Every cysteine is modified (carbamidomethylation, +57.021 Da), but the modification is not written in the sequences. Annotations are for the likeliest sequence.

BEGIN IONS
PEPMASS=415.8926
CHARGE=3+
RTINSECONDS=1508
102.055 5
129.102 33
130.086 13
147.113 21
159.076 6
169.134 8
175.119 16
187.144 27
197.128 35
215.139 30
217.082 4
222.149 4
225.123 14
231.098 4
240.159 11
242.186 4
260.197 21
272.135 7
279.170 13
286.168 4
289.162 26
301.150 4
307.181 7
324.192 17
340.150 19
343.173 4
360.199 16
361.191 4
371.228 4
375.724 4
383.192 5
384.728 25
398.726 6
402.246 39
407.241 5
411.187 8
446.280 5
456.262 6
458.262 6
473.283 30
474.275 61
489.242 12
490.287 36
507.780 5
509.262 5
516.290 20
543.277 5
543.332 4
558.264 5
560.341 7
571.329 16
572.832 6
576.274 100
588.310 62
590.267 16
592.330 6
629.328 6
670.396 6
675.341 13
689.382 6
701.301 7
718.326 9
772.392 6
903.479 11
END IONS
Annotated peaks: y1 (175.12), y3 (360.20), y4 (489.24), y5 (576.27), y6 (675.34), y7 (772.39), b3 (361.19), b4 (474.28), b5 (571.33), b5²⁺ (286.17), b6 (670.40), y3-NH3 (343.17), y5-H2O (558.26), b4-H2O (456.26), a4 (446.28), a5 (543.33), immonium E (102.06)
Candidate peptides:
1. KTMIPVSENAR 90%
2. KTMIPVSEANR 10%
The order of two neighbouring residues is in doubt.
Calculated mass: 1244.6547 Da; Error: +1.0 ppm; Share of listed intensity explained: 30%; Bonds covered: 7 of 10; Species: Caenorhabditis elegans; Precursor neutral mass: 1244.656 Da; Order not shown by the fragments: K1-M3, N9-A10

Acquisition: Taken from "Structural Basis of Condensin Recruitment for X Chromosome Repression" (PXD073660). Species sampled: Caenorhabditis elegans. Recorded for this sample: treatment: BS3 cross-linking; dose: 0.5 mM BS3; extract: in-gel trypsin digest of cross-linked bands. Proteins were cut into peptides with trypsin. Data acquired on Orbitrap Ascend.